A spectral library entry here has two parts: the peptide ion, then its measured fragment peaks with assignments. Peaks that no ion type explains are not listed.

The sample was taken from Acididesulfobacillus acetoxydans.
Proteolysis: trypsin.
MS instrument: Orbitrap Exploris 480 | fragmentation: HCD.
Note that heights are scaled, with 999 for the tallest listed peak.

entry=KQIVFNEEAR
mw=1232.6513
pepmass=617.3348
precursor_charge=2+
#1 mz=101.071; y=254; assignment=Q immonium
#2 mz=102.056; y=79; assignment=E immonium
#3 mz=175.120; y=704; assignment=y1
#4 mz=246.157; y=584; assignment=y2
#5 mz=375.201; y=270; assignment=y3
#6 mz=601.258; y=999; assignment=y5-NH3
#7 mz=977.511; y=239; assignment=y8
How sure: secure, 99%